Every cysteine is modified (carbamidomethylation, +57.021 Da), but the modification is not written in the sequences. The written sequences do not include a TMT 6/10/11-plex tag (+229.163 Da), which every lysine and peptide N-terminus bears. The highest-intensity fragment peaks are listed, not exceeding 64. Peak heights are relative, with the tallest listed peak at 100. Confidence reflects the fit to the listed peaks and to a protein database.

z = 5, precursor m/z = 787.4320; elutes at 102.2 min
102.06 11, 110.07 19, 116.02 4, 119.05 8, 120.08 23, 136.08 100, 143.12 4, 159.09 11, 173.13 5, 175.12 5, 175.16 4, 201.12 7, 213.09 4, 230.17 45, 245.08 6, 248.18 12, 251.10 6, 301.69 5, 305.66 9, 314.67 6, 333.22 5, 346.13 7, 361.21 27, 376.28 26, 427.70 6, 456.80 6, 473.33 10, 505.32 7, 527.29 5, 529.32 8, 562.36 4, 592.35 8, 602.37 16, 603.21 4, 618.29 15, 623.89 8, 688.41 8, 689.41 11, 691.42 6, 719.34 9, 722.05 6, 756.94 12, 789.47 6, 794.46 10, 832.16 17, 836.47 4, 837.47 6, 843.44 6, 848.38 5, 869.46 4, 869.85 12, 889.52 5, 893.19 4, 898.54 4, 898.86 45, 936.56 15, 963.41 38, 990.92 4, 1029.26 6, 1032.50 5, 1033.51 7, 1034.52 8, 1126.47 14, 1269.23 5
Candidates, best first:
- MPCTEDYLSLILNRLCVLHEKTPVSEK (0.99)
Mods: only the fixed ones
Monoisotopic mass: 3932.1182 Da
Organism: Bos taurus
Peak annotations: 136.08 imm(Y) | 230.17 intact tag | 898.86 y19^3 | 963.41 b6 | 361.21 b1 | 376.28 y1 | 110.07 imm(H) | 832.16 y17^3 | 618.29 b3 | 936.56 y20^3 | 1126.47 b7 | 869.85 y18^3 | 756.94 y9^2 | 102.06 imm(E) | 794.46 y16^3 | 719.34 b4 | 623.89 y7^2 | 688.41 y8^2 | 592.35 y3 | 505.32 y2 | 346.13 int TED | 201.12 int LS | 1029.26 y22^3 | 691.42 y4 | 245.08 int ED | 333.22 a1 | 173.13 int LS-28 | 889.52 y6 | 848.38 b5 | 990.92 y21^3 | 603.21 int PCTED

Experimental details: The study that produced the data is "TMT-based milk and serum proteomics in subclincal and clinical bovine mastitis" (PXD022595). The sample was prepared from Bos taurus. Conditions of this sample: material: serum. Protease used: trypsin. Spectrometer: Q Exactive.